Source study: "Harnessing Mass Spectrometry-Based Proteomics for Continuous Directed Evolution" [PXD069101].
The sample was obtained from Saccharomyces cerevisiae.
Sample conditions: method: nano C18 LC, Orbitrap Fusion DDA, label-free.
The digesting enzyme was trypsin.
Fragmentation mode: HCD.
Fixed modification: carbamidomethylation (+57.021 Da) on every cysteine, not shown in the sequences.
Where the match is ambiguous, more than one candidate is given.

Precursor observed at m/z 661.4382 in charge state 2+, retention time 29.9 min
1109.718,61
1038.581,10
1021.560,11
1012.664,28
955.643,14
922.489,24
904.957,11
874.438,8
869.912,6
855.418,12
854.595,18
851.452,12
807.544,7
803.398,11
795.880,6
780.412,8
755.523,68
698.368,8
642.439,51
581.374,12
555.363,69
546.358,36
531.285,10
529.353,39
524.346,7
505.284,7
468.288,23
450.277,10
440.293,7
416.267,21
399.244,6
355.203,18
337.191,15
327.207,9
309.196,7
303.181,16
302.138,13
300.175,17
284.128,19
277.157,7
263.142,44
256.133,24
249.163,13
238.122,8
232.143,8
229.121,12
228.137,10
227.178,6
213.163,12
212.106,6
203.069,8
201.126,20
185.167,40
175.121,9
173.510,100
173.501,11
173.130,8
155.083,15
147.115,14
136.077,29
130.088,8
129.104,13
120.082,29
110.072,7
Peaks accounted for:
y1 +R	175.121
y2 +G	232.143
y3 +A	303.181
y4 +L	416.267
y5 +L	529.353
y6 +I	642.439
y7 +L	755.523
y8 +V	854.595
y9 +T	955.643
y10 +G	1012.664
y11 +P	1109.718
y11^2	555.363
b2 +LV	213.163
b5 +PGT	468.288
y4-17	399.244
y11-18^2	546.358
b5-18	450.277
a2	185.167
a5	440.293
PG internal	155.083
TV-28 internal	173.130
TV internal	201.126
LI internal	227.178
PGT-18 internal	238.122
PGT internal	256.133
VPGT internal	355.203
PGTVLI internal	581.374
Suggested sequence: LVPGTVLILLAGR (confident, 99%)
Modifications: none
Elemental formula: C62H112N16O15
Calculated monoisotopic mass: 1320.8493 Da
Precursor error: +9.5 ppm
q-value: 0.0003
Precursor neutral mass: 1320.862 Da
Peptide ends: one end was not made by the enzyme
Order taken from the database: L1-V2